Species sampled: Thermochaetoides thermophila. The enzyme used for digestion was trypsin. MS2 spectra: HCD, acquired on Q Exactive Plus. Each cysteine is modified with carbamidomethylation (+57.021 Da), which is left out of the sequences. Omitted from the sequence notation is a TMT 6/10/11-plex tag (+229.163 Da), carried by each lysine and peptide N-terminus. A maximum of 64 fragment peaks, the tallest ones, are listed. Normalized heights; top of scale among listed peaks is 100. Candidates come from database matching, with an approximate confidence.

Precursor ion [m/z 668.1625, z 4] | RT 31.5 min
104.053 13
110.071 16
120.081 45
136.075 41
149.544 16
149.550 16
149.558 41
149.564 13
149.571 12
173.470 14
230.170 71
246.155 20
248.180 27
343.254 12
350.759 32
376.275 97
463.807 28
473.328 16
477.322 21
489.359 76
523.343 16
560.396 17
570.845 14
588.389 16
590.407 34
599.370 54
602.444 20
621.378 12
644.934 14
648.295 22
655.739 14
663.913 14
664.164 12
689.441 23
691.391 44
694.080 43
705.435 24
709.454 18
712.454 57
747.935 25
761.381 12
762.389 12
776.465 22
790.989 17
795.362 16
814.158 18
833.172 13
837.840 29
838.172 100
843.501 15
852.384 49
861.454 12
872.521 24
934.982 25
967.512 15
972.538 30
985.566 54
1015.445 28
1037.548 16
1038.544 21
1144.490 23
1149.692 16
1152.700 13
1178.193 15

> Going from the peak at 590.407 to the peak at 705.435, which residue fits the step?
The gap amounts to 115.028; the matching residue is aspartate (D) at residue mass 115.027.

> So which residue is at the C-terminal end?
That is lysine (K).

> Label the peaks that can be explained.
136.075: imm. Y; 230.170: whole tag; 343.254: b1; 350.759: b2^2; 376.275: y1; 463.807: b4^2; 477.322: y2; 588.389: y6^2; 590.407: y3; 644.934: y7^2; 655.739: b10^3; 691.391: b7^2; 694.080: b11^3; 705.435: y4; 709.454: y8^2; 747.935: b8^2; 776.465: y13^3; 790.989: y9^2; 872.521: y10^2; 985.566: y12^2

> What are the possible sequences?
IKPEYYEIIKDITK - 99%

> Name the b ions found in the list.
b1, b2, b4, b7, b8, b10 and b11.